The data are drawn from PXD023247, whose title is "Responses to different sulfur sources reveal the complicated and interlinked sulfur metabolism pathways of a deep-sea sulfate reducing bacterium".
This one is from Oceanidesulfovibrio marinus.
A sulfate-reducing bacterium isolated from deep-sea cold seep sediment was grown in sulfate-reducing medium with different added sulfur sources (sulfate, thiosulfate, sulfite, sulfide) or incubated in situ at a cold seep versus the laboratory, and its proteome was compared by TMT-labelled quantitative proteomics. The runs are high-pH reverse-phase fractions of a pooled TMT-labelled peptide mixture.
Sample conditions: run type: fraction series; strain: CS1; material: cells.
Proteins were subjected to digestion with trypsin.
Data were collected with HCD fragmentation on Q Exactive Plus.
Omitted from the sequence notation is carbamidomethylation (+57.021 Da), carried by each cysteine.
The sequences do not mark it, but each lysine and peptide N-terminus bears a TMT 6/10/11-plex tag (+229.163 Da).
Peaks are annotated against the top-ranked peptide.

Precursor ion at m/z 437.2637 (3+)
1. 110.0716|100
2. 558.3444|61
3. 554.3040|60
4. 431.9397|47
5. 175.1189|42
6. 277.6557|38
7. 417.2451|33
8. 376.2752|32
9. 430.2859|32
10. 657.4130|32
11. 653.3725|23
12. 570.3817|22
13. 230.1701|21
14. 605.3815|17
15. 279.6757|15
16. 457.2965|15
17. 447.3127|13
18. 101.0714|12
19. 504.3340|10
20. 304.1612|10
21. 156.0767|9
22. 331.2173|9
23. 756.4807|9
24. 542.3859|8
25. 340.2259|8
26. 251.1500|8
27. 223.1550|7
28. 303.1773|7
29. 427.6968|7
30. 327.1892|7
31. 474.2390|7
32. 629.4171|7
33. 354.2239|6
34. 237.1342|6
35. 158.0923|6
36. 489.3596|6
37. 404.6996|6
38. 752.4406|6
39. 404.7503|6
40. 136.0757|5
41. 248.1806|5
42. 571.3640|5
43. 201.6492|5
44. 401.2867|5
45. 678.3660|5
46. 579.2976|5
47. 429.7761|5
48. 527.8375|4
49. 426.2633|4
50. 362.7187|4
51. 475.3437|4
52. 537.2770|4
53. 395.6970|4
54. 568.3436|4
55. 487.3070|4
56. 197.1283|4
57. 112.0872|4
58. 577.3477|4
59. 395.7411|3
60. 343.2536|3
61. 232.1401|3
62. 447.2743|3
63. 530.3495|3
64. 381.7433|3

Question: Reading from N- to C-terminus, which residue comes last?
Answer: It is arginine (R).

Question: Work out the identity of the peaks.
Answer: 175.12: y(1) +R; 304.16: y(2) +E; 417.25: y(3) +I; 554.30: y(4) +H; 277.66: y(4)^2; 653.37: y(5) +V; 327.19: y(5)^2; 752.44: y(6) +V; 331.22: b(1) +T; 430.29: b(2) +V; 558.34: b(3) +Q; 657.41: b(4) +V; 756.48: b(5) +V; 447.27: b(6)^2 +H; 158.09: y(1)-NH3; 537.28: y(4)-NH3; 530.35: a(3); 629.42: a(4); 223.16: int(HI-CO); 237.13: int(VH); 251.15: int(HI); 101.07: Imm-Q; 110.07: Imm-H; 112.09: Imm-R-NH3; 230.17: tag ion

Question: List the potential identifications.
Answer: {"TVQVVHIER": "99%"}